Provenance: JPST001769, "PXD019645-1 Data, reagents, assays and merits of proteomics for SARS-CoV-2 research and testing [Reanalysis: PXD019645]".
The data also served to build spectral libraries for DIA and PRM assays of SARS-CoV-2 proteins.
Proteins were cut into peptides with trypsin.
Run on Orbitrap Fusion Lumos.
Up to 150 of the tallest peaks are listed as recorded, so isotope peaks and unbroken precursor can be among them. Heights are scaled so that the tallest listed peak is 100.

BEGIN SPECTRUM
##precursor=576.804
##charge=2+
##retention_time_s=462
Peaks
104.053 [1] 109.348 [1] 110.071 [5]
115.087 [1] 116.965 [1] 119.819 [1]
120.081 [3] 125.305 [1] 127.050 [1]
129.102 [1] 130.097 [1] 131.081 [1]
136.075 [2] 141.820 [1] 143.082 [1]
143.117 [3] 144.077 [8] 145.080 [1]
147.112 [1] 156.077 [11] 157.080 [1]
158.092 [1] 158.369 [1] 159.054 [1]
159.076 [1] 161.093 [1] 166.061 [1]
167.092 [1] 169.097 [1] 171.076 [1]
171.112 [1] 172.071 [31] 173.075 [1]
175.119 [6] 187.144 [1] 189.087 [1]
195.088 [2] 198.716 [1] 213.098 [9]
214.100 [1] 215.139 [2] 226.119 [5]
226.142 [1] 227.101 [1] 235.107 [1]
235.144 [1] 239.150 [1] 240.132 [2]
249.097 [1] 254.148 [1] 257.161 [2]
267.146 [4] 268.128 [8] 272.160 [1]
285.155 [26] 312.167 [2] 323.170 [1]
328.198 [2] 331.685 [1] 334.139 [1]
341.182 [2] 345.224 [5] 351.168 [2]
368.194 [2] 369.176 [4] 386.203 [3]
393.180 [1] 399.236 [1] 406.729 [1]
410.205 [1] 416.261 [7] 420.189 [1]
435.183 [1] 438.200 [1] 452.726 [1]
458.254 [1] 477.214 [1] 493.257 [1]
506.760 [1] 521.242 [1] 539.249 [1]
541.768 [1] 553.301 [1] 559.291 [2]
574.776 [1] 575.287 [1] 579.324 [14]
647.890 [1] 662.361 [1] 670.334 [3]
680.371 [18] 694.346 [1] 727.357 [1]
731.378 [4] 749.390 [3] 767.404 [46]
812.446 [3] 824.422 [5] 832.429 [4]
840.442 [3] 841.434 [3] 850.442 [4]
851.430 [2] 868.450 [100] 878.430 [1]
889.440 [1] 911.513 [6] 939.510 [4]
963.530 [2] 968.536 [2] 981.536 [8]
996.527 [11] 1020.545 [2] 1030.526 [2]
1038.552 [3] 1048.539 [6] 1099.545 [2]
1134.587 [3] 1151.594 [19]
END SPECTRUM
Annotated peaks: 136.075 is Y immonium, 143.117 is int(GL-CO), 144.077 is a2, 145.080 is a2 13C, 158.092 is y1-NH3, 161.093 is int(TS-CO), 171.076 is int(TS-H2O), 171.112 is int(GL), 172.071 is b2, 173.075 is b2 13C, 175.119 is y1, 187.144 is int(LT-CO), 189.087 is int(TS), 215.139 is int(LT), 235.107 is int(YA), 254.148 is int(GLT-H2O), 257.161 is a3, 267.146 is b3-H2O, 268.128 is b3-NH3, 272.160 is int(GLT), 285.155 is b3, 328.198 is y3-NH3, 331.685 is y6-H2O²⁺, 345.224 is y3, 368.194 is b4-H2O, 369.176 is b4-NH3, 386.203 is b4, 393.180 is int(TYAG), 399.236 is y4-NH3, 416.261 is y4, 579.324 is y5, 662.361 is y6-H2O, 680.371 is y6, 749.390 is y7-H2O, 767.404 is y7, 850.442 is y8-H2O, 851.430 is y8-NH3, 868.450 is y8, 963.530 is y9-H2O, 981.536 is y9, 1020.545 is y10-H2O, 1038.552 is y10
Best hit: NGLTSTYAGIR, almost certain, 99%
Molecular formula: C49H81N15O17
Theoretical neutral mass: 1151.5935 Da
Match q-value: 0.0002
Observed mass: 1151.593 Da